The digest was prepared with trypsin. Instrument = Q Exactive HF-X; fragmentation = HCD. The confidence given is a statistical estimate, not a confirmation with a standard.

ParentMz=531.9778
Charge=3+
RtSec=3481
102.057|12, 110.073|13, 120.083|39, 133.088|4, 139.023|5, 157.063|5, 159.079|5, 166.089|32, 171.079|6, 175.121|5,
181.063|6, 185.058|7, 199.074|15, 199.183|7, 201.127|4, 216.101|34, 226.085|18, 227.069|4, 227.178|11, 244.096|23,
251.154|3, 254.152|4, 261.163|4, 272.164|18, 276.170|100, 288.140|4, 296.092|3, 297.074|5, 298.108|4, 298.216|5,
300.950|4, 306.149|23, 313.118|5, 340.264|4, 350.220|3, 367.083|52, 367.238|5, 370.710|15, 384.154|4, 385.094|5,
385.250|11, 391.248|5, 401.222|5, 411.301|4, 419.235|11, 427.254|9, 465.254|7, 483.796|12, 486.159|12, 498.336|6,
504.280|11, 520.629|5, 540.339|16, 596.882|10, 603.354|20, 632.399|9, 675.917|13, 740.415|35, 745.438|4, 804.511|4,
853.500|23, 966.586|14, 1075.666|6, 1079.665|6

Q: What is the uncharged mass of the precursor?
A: A neutral mass of 1592.912 Da follows from (m/z − 1.00728) × 3.

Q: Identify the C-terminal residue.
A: Arginine, written R.

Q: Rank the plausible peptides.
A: NESALLLLHVIDTR - 0.99

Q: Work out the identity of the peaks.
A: 102.06 = imm E, 110.07 = imm H, 159.08 = int(SA), 175.12 = y1, 199.18 = int(LL-CO), 216.10 = a2, 226.09 = b2-H2O, 227.07 = b2-NH3, 227.18 = int(LL), 244.10 = b2, 251.15 = int(LH), 254.15 = int(SAL-H2O), 272.16 = int(SAL), 276.17 = y2, 298.22 = int(ALL), 313.12 = b3-H2O, 340.26 = int(LLL), 370.71 = y6^2, 384.15 = b4-H2O, 385.25 = int(SALL), 411.30 = int(ALLL), 427.25 = y7^2, 465.25 = int(HVID), 483.80 = y8^2, 504.28 = y4, 540.34 = y9^2, 596.88 = y10^2, 603.35 = y5, 632.40 = y11^2, 675.92 = y12^2, 740.42 = y6, 853.50 = y7, 966.59 = y8, 1079.67 = y9

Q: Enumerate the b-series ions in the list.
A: b2.